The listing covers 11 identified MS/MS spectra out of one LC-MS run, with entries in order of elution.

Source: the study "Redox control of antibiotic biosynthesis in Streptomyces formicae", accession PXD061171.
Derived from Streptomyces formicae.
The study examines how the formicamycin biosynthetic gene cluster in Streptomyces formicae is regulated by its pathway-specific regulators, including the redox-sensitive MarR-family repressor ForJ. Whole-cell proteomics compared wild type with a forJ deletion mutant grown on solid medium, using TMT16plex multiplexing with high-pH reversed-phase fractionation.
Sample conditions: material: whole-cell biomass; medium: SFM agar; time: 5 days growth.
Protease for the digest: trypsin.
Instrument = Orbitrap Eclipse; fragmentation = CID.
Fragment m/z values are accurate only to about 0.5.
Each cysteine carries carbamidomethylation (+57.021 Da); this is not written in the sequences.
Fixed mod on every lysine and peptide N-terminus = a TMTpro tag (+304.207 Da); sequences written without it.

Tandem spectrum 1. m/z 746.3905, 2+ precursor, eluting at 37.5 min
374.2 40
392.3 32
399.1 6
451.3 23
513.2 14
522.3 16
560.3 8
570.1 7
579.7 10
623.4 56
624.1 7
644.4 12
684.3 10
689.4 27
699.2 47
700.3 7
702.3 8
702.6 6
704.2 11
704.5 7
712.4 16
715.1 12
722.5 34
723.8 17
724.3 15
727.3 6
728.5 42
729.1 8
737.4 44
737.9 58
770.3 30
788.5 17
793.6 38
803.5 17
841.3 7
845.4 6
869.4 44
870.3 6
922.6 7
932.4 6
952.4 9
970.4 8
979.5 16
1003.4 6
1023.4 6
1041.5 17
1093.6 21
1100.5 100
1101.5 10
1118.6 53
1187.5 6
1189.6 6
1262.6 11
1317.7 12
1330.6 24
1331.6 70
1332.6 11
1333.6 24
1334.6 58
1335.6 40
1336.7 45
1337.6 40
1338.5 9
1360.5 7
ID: SPAEVGTGDAQR (confidence 99%)
Calculated monoisotopic mass: 1490.7650 Da | Matched intensity: 30% | Stretches of unproven order: P2-A3, T7-D9
Labelled peaks: y(3) 374.2, b(1) 392.3, b(3) 560.3, b(4) 689.4, y(7) 704.2, prec-H2O(2+) 737.4, b(5)-H2O 770.3, b(5) 788.5, y(8) 803.5, b(6) 845.4, y(9) 932.4, y(11) 1100.5, y(11) isotope 1101.5, b(9) 1118.6, b(10) 1189.6, b(11) 1317.7

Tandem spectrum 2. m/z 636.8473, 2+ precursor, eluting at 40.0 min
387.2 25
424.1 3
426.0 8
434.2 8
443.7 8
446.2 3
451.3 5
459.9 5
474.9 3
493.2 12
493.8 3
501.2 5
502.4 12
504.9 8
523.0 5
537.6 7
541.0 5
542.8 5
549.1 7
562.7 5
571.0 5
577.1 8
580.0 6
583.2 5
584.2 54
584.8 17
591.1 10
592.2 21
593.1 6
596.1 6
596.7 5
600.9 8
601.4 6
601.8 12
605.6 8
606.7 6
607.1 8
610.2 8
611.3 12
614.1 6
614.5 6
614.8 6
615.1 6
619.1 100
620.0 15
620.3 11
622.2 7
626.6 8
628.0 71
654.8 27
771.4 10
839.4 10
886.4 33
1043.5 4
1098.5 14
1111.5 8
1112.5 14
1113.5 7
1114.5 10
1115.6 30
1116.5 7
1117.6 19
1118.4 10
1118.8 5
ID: EAHEDVLR (confidence 90%); EEAHDVLR (confidence 5%)
Calculated monoisotopic mass: 1271.6795 Da | Matched intensity: 25% | Stretches of unproven order: A2-E4
Labelled peaks, assuming the first: y(3) 387.2, b(1) 434.2, b(6)(2+) 493.2, y(4) 502.4, prec-H2O(2+) 628.0, b(4) 771.4, y(7) 839.4, b(5) 886.4, b(7) 1098.5

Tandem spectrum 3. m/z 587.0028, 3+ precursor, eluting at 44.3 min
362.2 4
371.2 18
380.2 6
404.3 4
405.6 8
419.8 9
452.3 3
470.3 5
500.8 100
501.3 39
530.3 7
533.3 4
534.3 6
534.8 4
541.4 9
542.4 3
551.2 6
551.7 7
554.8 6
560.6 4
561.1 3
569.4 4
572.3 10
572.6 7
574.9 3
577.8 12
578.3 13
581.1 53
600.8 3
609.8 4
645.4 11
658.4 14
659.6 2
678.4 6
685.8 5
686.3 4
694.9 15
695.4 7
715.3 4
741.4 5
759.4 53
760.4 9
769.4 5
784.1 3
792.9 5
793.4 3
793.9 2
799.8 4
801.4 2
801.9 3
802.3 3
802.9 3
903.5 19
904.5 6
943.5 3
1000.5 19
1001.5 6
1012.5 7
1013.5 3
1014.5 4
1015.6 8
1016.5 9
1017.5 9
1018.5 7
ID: GPAGATPPQHAVPVR (confidence 99%)
Calculated monoisotopic mass: 1757.9861 Da | Matched intensity: 62% | Stretches of unproven order: P2-A3, G4-A5, P8-Q9, P13-V14
Labelled peaks: b(1) 362.2, y(3) 371.2, b(7)-H2O(2+) 419.8, y(4) 470.3, y(9)(2+) 500.8, b(3) 530.3, y(5) or b(9)(2+) 541.4, y(11)-H2O(2+) 577.8, prec-H2O(3+) 581.1, b(10)(2+) 609.8, b(11)(2+) 645.4, b(5) 658.4, b(5) isotope 659.6, y(6) 678.4, b(12)(2+) 694.9, b(6)-H2O 741.4, b(6) 759.4, b(6) isotope 760.4, b(14)(2+) 792.9, y(8) 903.5, y(8) isotope 904.5, y(9) 1000.5, y(9) isotope 1001.5

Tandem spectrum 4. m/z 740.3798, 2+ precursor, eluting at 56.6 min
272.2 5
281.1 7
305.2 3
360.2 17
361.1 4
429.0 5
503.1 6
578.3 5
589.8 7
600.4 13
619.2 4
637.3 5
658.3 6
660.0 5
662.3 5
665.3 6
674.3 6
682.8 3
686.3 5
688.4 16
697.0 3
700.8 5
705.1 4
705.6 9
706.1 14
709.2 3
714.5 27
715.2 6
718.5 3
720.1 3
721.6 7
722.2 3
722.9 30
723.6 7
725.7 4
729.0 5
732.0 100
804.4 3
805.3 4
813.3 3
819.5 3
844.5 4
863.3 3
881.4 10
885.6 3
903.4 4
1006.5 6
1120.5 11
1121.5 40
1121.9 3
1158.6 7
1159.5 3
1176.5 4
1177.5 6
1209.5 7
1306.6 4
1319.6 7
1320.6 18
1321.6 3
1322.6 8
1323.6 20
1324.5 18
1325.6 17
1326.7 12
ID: SGEQLWDQGR (confidence 90%)
Calculated monoisotopic mass: 1478.7438 Da | Matched intensity: 12% | Stretches of unproven order: S1-E3, W6-D7, Q8-R10
Labelled peaks: y(3) 360.2, y(3) isotope 361.1, b(3) 578.3, b(4)-H2O 688.4, b(4) 706.1, b(5) 819.5, b(7) 1120.5

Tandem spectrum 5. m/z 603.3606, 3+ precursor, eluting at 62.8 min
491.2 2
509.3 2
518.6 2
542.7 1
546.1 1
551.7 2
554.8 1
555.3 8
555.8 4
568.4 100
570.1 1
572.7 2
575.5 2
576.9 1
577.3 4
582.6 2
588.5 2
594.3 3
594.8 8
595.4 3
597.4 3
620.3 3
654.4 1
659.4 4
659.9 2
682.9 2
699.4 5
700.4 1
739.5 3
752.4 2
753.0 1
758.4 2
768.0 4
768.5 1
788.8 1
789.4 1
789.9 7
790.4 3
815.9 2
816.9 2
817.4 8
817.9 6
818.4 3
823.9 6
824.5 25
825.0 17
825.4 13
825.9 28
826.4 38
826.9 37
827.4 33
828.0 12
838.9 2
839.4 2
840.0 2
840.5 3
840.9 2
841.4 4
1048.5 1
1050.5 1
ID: WEGKPTGLGVR (confidence 90%)
Calculated monoisotopic mass: 1807.0601 Da | Matched intensity: 6% | Stretches of unproven order: W1-E2, G3-K4, P5-G7, V10-R11
Labelled peaks: b(4)(2+) 555.3, b(2) 620.3, b(7)(2+) 682.9, y(7) 699.4, y(7) isotope 700.4, b(8)(2+) 739.5, b(9)(2+) 768.0

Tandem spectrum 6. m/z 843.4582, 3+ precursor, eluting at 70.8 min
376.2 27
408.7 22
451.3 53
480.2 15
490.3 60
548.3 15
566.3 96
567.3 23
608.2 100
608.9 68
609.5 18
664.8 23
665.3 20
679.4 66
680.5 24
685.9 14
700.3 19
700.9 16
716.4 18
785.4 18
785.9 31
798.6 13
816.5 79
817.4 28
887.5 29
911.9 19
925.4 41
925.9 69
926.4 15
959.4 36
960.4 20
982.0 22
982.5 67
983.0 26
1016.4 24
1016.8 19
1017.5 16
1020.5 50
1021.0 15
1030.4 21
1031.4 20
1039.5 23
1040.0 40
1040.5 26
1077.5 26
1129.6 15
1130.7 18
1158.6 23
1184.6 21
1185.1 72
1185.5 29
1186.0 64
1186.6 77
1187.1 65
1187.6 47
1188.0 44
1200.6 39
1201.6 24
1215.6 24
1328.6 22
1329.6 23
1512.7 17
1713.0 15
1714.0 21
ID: ANPEQDAQGIAIEAHLDK (confidence 99%)
Calculated monoisotopic mass: 2527.3528 Da | Matched intensity: 59% | Stretches of unproven order: P3-E4, Q5-D6
Labelled peaks: b(1) 376.2, y(4)(2+) 408.7, y(1) 451.3, b(6)(2+) 480.2, b(2) 490.3, y(2)-H2O 548.3, y(2) 566.3, y(2) isotope 567.3, b(9)(2+) 608.2, b(10)(2+) 664.8, y(3) 679.4, y(3) isotope 680.5, y(10)(2+) 685.9, b(11)(2+) 700.3, b(4) 716.4, y(12)(2+) 785.9, y(4) 816.5, y(4) isotope 817.4, y(5) 887.5, b(15)(2+) 925.9, b(6) 959.4, b(6) isotope 960.4, b(16)(2+) 982.5, y(6) 1016.4, y(16)(2+) 1020.5, b(7) 1030.4, b(17)(2+) 1040.0, y(17)(2+) 1077.5, y(7) 1129.6, b(8) 1158.6, y(8) 1200.6, y(8) isotope 1201.6, b(9) 1215.6, b(10) 1328.6, b(12) 1512.7, b(14) 1713.0

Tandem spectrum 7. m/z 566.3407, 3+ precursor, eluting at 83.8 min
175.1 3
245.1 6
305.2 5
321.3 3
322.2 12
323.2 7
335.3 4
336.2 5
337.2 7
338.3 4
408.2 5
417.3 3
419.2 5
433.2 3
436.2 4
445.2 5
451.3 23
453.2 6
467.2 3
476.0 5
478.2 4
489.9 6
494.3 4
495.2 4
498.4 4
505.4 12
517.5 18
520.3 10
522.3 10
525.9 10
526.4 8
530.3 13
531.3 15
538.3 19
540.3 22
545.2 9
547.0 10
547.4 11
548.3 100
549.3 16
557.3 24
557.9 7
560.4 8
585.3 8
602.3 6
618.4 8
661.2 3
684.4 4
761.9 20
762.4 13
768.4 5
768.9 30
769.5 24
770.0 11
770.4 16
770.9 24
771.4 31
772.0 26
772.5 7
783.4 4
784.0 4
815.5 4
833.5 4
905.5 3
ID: SLIQSYVSALRR (confidence 90%)
Calculated monoisotopic mass: 1695.9956 Da | Matched intensity: 27% | Stretches of unproven order: S1-L2, Q4-S5, Y6-V7, S8-R11
Labelled peaks: y(1) 175.1, b(2) 505.4, y(9)(2+) 540.3, b(7)(2+) 548.3, prec-H2O(3+) 560.4, y(5)-NH3 585.3, y(5) 602.3, b(3) 618.4, b(11)(2+) 761.9, b(5)-H2O 815.5, b(5) 833.5

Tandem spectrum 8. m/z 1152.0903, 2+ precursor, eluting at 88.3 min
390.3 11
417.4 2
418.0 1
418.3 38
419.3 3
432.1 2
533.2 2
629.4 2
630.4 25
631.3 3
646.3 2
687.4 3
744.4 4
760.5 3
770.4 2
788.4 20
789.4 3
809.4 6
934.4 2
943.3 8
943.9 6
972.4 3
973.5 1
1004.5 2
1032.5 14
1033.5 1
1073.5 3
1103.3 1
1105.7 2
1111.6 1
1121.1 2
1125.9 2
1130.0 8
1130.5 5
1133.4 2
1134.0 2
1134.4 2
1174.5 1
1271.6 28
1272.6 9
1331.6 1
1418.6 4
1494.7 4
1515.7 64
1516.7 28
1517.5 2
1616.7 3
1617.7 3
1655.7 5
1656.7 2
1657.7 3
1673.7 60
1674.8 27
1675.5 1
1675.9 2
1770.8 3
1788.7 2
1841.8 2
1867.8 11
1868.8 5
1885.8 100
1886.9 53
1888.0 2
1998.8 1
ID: LPDGTPFPTTYYLTCPR (confidence 99%)
Calculated monoisotopic mass: 2302.1628 Da | Matched intensity: 89% | Stretches of unproven order: P2-D3, P8-T9, C15-R17
Labelled peaks: a(1) 390.3, b(1) 418.3, b(1) isotope 419.3, y(3) 432.1, y(4) 533.2, b(3) 630.4, b(3) isotope 631.3, y(5) 646.3, b(4) 687.4, a(5) 760.5, b(5)-H2O 770.4, b(5) 788.4, b(5) isotope 789.4, y(6) 809.4, y(16)-H2O(2+) 934.4, y(16)(2+) 943.3, y(7) 972.4, y(7) isotope 973.5, b(7) 1032.5, b(7) isotope 1033.5, y(8) 1073.5, b(8)-H2O 1111.6, y(10) 1271.6, y(10) isotope 1272.6, b(10) 1331.6, y(11) 1418.6, b(11) 1494.7, y(12) 1515.7, y(12) isotope 1516.7, y(13) 1616.7, y(13) isotope 1617.7, y(14)-H2O 1655.7, b(12) 1657.7, y(14) 1673.7, y(14) isotope 1674.8, y(16)-H2O 1867.8, y(16) 1885.8, y(16) isotope 1886.9

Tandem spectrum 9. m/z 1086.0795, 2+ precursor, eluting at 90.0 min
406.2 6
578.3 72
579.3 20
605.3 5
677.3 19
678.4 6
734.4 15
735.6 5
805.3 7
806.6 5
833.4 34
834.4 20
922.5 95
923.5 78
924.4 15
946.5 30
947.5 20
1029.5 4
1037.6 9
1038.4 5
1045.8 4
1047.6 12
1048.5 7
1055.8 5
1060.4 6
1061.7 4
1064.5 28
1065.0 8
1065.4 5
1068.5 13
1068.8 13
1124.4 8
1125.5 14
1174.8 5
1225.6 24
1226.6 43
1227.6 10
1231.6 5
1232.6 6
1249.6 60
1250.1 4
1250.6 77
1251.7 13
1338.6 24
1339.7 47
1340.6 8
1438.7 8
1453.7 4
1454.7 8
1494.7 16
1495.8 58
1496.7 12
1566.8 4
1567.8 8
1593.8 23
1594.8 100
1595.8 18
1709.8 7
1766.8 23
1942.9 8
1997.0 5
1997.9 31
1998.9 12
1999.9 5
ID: TGDVGVITSDGFLTLTDR (confidence 99%)
Calculated monoisotopic mass: 2170.1442 Da | Matched intensity: 45% | Stretches of unproven order: G2-D3, G11-F12, T14-D17
Labelled peaks: b(1) 406.2, b(3) 578.3, b(3) isotope 579.3, y(5) 605.3, b(4) 677.3, b(4) isotope 678.4, b(5) 734.4, b(5) isotope 735.6, a(6) 805.3, b(6) 833.4, b(6) isotope 834.4, y(8) 922.5, b(7) 946.5, b(7) isotope 947.5, b(8)-H2O 1029.5, y(9) 1037.6, y(9) isotope 1038.4, b(8) 1047.6, b(8) isotope 1048.5, y(10) 1124.4, y(11) 1225.6, b(10)-H2O 1231.6, b(10)-NH3 1232.6, b(10) 1249.6, y(12) 1338.6, b(12) 1453.7, y(14) 1494.7, b(13) 1566.8, y(15) 1593.8, b(17) 1997.0

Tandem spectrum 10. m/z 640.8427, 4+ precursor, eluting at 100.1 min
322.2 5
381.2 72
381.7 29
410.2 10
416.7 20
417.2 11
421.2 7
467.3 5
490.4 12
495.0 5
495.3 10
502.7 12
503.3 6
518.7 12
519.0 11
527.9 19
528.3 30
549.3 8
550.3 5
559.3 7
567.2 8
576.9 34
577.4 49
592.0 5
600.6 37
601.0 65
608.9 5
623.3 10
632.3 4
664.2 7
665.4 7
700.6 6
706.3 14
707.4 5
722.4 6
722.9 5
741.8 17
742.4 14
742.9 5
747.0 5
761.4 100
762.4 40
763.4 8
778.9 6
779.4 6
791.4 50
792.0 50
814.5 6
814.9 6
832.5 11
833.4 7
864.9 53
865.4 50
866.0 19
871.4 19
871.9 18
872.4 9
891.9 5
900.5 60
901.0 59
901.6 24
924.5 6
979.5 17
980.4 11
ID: SAQDLNAIVHEVFAPDQVFR (confidence 99%)
Calculated monoisotopic mass: 2559.3406 Da | Matched intensity: 44% | Stretches of unproven order: S1-D4, N6-A7, V9-E11, F19-R20
Labelled peaks: y(2) 322.2, y(6)(2+) 381.2, y(7)(2+) 416.7, y(3) 421.2, y(8)(2+) 490.4, y(4) 549.3, y(5) 664.2, b(4) 706.3, b(4) isotope 707.4, y(12)(2+) 722.4, b(11)(2+) 741.8, y(6) 761.4, y(6) isotope 762.4, y(13)(2+) 778.9, b(12)(2+) 791.4, y(7) 832.5, y(7) isotope 833.4, b(13)(2+) 864.9, y(15)(2+) 871.4, b(14)(2+) 900.5, y(8) 979.5, y(8) isotope 980.4

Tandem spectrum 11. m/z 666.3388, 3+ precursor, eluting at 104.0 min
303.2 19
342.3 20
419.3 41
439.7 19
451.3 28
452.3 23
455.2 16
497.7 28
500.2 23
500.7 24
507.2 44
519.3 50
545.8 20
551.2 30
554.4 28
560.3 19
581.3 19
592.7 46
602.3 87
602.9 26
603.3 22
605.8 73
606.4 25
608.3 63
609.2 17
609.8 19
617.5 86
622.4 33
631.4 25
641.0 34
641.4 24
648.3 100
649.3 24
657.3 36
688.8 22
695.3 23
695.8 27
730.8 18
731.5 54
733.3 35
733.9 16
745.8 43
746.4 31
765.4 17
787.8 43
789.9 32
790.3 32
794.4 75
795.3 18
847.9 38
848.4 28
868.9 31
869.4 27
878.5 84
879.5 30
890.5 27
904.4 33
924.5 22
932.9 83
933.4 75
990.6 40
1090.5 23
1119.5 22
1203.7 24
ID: TLPDFPDLWTGM(+15.99)LGN (confidence 99%)
Calculated monoisotopic mass: 1995.9937 Da | Matched intensity: 38% | Stretches of unproven order: T1-L2, P3-D4, P6-D7, G11-M12
Labelled peaks: y(3) 303.2, y(5) 507.2, b(2) 519.3, b(7)(2+) 545.8, b(8)(2+) 602.3, y(6) 608.3, y(6) isotope 609.2, b(9)(2+) 695.3, b(4) 731.5, b(10)(2+) 745.8, y(7) 794.4, y(7) isotope 795.3, b(12)(2+) 847.9, b(5) 878.5, b(5) isotope 879.5, b(13)(2+) 904.4, b(14)(2+) 932.9, b(7) 1090.5, y(10) 1119.5, b(8) 1203.7